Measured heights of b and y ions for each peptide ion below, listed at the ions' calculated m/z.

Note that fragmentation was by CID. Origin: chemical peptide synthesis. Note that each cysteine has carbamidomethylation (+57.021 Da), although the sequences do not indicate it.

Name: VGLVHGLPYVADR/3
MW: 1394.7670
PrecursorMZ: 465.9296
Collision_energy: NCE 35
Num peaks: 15
175.119 5 y1
290.146 3 y2
361.183 100 y3
387.237 6 b8++
460.251 6 y4
506.309 2 b5
514.270 1 y9++
553.821 2 b11++
563.330 4 b6
620.346 6 y11++
623.315 9 y5
648.857 13 y12++
676.414 29 b7
720.367 12 y6
936.530 8 b9

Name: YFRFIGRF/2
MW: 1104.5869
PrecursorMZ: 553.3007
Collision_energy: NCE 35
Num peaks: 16
166.086 14 y1
311.139 12 b2
322.187 4 y2
364.200 1 b5++
379.209 19 y3
392.711 1 b6++
398.235 10 y6++
467.240 25 b3
470.761 100 b7++
471.769 50 y7++
492.293 23 y4
614.309 7 b4
639.361 56 y5
727.393 24 b5
784.414 15 b6
940.515 21 b7

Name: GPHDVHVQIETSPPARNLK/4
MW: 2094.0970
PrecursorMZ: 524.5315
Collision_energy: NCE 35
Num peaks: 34
292.140 3 b3
322.151 20 b6++
349.719 3 y6++
371.685 20 b7++
398.245 43 y7++
407.167 40 b4
435.714 33 b8++
441.761 7 y8++
466.565 7 b13+++
484.944 27 y13+++
492.285 57 y9++
498.916 20 b14+++
506.236 20 b5
530.341 10 y4
556.807 33 y10++
563.653 60 y15+++
601.378 7 y5
601.995 57 y16+++
607.302 13 b11++
612.643 3 b17+++
613.349 97 y11++
643.295 33 b6
647.682 100 y17+++
650.818 23 b12++
677.378 30 y12++
680.032 13 y18+++
698.431 27 y6
699.344 10 b13++
726.912 40 y13++
742.363 7 b7
795.484 23 y7
844.976 3 y15++
902.489 3 y16++
983.563 3 y9

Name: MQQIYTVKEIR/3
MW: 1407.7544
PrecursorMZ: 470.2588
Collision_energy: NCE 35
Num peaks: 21
175.119 2 y1
260.106 20 b2
273.174 1 y4++
288.203 16 y2
322.708 2 y5++
373.232 9 y6++
388.165 6 b3
417.246 4 y3
454.764 22 y7++
501.249 2 b4
511.306 16 y8++
545.341 5 y4
561.287 7 b9++
575.335 100 y9++
617.829 1 b10++
639.364 39 y10++
644.409 3 y5
664.312 2 b5
745.457 3 y6
765.360 2 b6
908.520 3 y7

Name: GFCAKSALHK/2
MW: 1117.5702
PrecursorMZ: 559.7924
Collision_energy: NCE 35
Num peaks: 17
205.097 8 b2
284.172 19 y2
365.128 31 b3
397.256 8 y3
436.165 19 b4
457.747 92 y8++
468.293 12 y4
486.740 81 b9++
531.282 12 y9++
555.325 8 y5
651.292 8 b6
683.420 42 y6
722.329 12 b7
754.457 54 y7
835.413 65 b8
914.488 27 y8
972.472 100 b9

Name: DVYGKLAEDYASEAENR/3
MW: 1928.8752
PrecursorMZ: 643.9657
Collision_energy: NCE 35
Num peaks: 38
215.103 8 b2
289.162 11 y2
353.162 10 y6++
378.166 3 b3
388.680 6 y7++
418.204 46 y3
435.187 2 b4
438.727 1 b8++
470.212 5 y8++
489.242 74 y4
496.240 5 b9++
527.725 4 y9++
563.282 31 b5
577.772 24 b10++
592.247 10 y10++
613.290 100 b11++
618.284 37 y5
627.765 11 y11++
656.806 12 b12++
676.366 7 b6
684.307 2 y12++
705.316 84 y6
721.328 39 b13++
747.404 15 b7
748.355 16 y13++
756.846 66 b14++
776.353 33 y7
821.368 21 b15++
858.397 85 y15++
876.446 11 b8
878.389 11 b16++
907.931 1 y16++
939.417 3 y8
991.473 19 b9
1054.444 1 y9
1154.536 14 b10
1225.573 11 b11
1312.606 2 b12

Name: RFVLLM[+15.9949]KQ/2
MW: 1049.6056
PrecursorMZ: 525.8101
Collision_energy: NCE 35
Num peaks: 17
275.171 15 y2
304.177 2 b2
315.210 1 b5++
374.225 4 y6++
388.728 5 b6++
403.245 14 b3
422.207 16 y3
447.760 4 y7++
452.775 7 b7++
516.329 52 b4
535.291 5 y4
629.413 62 b5
648.375 8 y5
747.443 2 y6
776.449 100 b6
894.512 4 y7
904.544 88 b7

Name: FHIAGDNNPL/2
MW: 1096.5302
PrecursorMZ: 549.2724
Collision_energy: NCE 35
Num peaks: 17
229.155 75 y2
285.135 6 b2
343.198 5 y3
398.219 9 b3
435.199 5 b8++
457.241 3 y4
469.256 15 b4
475.738 6 y9++
483.725 32 b9++
526.277 18 b5
572.267 1 y5
629.289 7 y6
641.304 6 b6
700.326 6 y7
755.347 7 b7
813.410 3 y8
869.390 100 b8

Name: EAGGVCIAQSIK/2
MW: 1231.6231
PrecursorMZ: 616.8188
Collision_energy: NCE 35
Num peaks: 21
260.197 3 y2
347.229 20 y3
410.223 4 y7++
414.198 10 b5
459.758 5 y8++
475.287 19 y4
488.268 2 y9++
516.779 18 y10++
546.325 50 y5
552.298 1 y11++
574.229 2 b6
659.409 24 y6
687.313 5 b7
758.350 4 b8
819.439 100 y7
886.409 7 b9
918.508 6 y8
973.441 1 b10
975.529 4 y9
1032.551 10 y10
1086.525 6 b11

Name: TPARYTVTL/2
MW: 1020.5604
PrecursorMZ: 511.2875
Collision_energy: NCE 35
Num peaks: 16
199.108 2 b2
233.150 54 y2
332.218 5 y3
345.682 3 b6++
395.216 15 b7++
426.246 6 b4
433.266 1 y4
445.740 100 b8++
460.764 16 y8++
589.309 5 b5
596.329 2 y5
690.357 18 b6
752.430 2 y6
789.425 100 b7
823.467 7 y7
890.473 21 b8

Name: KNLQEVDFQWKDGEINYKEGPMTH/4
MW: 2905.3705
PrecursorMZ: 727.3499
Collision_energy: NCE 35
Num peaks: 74
242.648 2 b4++
243.145 2 b2
257.124 7 y2
267.130 1 y7+++
321.485 3 y8+++
356.229 6 b3
359.499 1 y9+++
388.165 2 y3
397.194 2 y10+++
400.192 4 y7++
414.217 1 b7++
440.208 5 y11+++
459.215 1 y12+++
472.914 3 b11+++
481.724 8 y8++
484.288 4 b4
485.218 12 y4
487.751 3 b8++
497.558 2 y13+++
511.256 2 b12+++
530.263 2 b13+++
538.745 4 y9++
540.256 5 y14+++
542.239 22 y5
551.780 2 b9++
573.278 2 b14+++
595.287 29 y10++
602.282 11 y15+++
610.972 2 b15+++
613.330 10 b5
644.820 9 b10++
648.987 2 b16+++
659.808 3 y11++
671.282 34 y6
688.319 31 y12++
693.991 100 y17+++
703.341 5 b17+++
708.867 4 b11++
712.399 23 b6
732.334 1 y18+++
745.833 32 y13++
765.356 13 y19+++
766.381 16 b12++
789.053 17 b19+++
794.891 8 b13++
799.377 18 y7
808.371 22 y20+++
809.880 26 y14++
827.426 61 b7
840.412 5 b21+++
851.057 19 y21+++
859.413 32 b14++
884.092 4 b22+++
888.751 21 y22+++
902.920 39 y15++
915.955 16 b15++
917.774 23 b23+++
926.766 78 y23+++
962.440 13 y8
972.976 34 b16++
974.494 22 b8
1040.483 9 y17++
1054.508 24 b17++
1076.483 8 y9
1097.997 11 y18++
1102.553 20 b9
1118.555 11 b18++
1147.531 10 y19++
1183.077 1 b19++
1189.567 3 y10
1212.052 10 y20++
1276.082 3 y21++
1288.632 11 b10
1375.631 2 y12